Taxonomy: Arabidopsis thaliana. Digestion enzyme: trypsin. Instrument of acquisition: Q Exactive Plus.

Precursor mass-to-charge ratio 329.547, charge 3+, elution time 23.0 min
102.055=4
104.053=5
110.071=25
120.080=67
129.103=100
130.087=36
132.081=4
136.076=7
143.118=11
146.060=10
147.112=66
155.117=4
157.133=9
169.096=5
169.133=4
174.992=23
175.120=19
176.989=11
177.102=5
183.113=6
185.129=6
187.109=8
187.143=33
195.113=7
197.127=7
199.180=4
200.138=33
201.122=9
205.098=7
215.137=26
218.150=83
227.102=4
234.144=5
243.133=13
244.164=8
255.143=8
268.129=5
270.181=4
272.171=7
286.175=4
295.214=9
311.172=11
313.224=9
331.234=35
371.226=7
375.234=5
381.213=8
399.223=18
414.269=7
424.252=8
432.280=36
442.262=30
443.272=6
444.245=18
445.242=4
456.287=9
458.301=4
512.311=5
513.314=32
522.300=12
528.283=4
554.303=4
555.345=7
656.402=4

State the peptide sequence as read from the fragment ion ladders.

The neutral mass is 985.619 Da for the 3+ precursor at m/z 329.547.

y series | from C-terminus | start H2O + H+ (19.018):
y1 147.112: +128.094 = K
y2 218.150: +71.038 = A
y3 331.234: +113.084 = L/I
y4 432.280: +101.046 = T
Gap from the last y ion to MH+: 554.35 = a gap, not read here

b ladder (N-terminus first), start = proton (1.007):
b2 200.138: +199.131 = a gap that could be A + K
b3 313.224: +113.086 = L/I
b4 442.262: +129.038 = E
b5 555.345: +113.083 = L/I
b6 656.402: +101.057 = T
Taking water and the last b ion from MH+ leaves 312.21 = maybe R + R

From these steps alone: [gap 199.131]LELTLAK. Each L may be isoleucine.

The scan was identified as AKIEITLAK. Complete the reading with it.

AK weighs 199.132, for the gap of 199.131.
The whole peptide comes to 985.617 Da, against 985.619 measured.

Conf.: 0.99
Matched peaks:
m/z 102.055: immonium E
m/z 129.103: y1-H2O
m/z 130.087: y1-NH3
m/z 147.112: y1
m/z 183.113: b2-NH3
m/z 200.138: b2
m/z 201.122: y2-NH3
m/z 218.150: y2
m/z 286.175: internal TLA
m/z 295.214: b3-H2O
m/z 313.224: b3
m/z 331.234: y3
m/z 371.226: internal KIE
m/z 414.269: y4-H2O
m/z 424.252: b4-H2O
m/z 432.280: y4
m/z 442.262: b4
m/z 458.301: y8²⁺
m/z 555.345: b5
m/z 656.402: b6